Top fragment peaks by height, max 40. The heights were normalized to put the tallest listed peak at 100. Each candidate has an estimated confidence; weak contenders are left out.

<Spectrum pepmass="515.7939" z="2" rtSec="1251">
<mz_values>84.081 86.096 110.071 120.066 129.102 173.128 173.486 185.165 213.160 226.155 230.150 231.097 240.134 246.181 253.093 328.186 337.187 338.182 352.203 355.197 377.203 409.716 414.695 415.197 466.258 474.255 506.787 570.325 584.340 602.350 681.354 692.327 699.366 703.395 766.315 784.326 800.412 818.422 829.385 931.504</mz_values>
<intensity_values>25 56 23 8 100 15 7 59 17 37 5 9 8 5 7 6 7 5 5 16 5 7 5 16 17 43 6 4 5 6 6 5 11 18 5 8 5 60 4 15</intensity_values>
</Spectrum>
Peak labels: 818.422 [y7] | 185.165 [a2] | 86.096 [L/I immonium] | 474.255 [y4] | 226.155 [internal KP] | 84.081 [K-NH3 immonium] | 703.395 [y6] | 466.258 [y8++] | 213.160 [b2] | 355.197 [internal PKE] | 931.504 [y8] | 231.097 [y2-H2O] | 120.066 [y1] | 337.187 [internal PKE-H2O] | 409.716 [y7++] | 602.350 [y5] | 506.787 [precursor-H2O++] | 328.186 [b3] | 352.203 [y6++] | 230.150 [internal TK] | 800.412 [y7-H2O] | 377.203 [y3] | 584.340 [y5-H2O]
Top hit: VLDTKPKET
Conf.: near certain
Alternatives: none
Formula: C45H79N11O16
Mass error: +2.5 ppm
Intensity explained: 65%
Cleavages seen: 7 of 8
Neutral mass: 1029.573 Da
Stretches of unproven order: K7-E8

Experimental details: Derived from Homo sapiens. Experimental condition: run type: fraction series; strain: SK-N-MC expressing HLA-A*02:01; material: cells; health: Ewing sarcoma; treatment: interferon gamma; dose: 100 IU/mL; time: 24 h; extract: HLA class I peptides (bb7.2 immunoprecipitation); fraction: 8. Was there a digestion step? No, the peptides were measured without protease treatment. The instrument was Orbitrap Fusion, and the fragmentation method was HCD.